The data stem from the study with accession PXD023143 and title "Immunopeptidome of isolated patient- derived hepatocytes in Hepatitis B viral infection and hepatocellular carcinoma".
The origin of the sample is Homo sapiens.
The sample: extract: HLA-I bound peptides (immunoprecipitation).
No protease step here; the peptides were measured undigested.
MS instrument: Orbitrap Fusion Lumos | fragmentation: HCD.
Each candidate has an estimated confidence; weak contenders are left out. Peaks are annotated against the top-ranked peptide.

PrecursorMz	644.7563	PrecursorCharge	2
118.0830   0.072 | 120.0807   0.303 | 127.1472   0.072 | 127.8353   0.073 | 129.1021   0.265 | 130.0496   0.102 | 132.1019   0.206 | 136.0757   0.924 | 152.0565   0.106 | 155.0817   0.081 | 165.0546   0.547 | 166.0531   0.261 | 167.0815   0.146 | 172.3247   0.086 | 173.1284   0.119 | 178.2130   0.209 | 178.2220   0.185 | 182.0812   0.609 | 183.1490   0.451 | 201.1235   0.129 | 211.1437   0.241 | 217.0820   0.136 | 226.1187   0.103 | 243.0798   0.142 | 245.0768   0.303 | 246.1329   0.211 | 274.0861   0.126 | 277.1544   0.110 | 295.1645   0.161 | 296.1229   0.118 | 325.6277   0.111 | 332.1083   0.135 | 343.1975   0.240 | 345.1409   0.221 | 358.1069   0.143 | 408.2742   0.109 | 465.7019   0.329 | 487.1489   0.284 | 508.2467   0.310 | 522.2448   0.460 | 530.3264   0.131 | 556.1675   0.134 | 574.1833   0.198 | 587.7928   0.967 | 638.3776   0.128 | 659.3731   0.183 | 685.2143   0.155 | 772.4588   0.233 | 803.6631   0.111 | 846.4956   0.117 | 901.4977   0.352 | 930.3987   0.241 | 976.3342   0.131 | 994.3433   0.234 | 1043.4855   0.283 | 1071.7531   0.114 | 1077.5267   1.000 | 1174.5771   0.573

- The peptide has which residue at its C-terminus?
  Tyrosine [Y].

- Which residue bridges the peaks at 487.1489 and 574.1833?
  The distance between the peaks is 87.0344, which fits the residue mass of serine (S), 87.0320.

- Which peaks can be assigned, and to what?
  imm(Y) 136.0757
y1 182.0812
b4 487.1489
b8 994.3433
internal SEQ 345.1409
b5 574.1833
y2 295.1645
b6-H2O 685.2143
b3 358.1069
b2 243.0798
internal DES 332.1083
b5-H2O 556.1675
b8-H2O 976.3342
y2-H2O 277.1544

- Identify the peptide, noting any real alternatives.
  [Gln->pyro-Glu]-QMDESEQYLY
Reliability: firm, 99%

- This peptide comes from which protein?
  Kinesin-associated protein 3 (KIFAP3, Q92845), residues 691 to 700.

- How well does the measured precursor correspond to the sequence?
  Theory gives m/z 644.7555; the error is then +1.2 ppm.

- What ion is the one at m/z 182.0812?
  m/z 182.0812 is y1: the last residue (Y), charge 1+.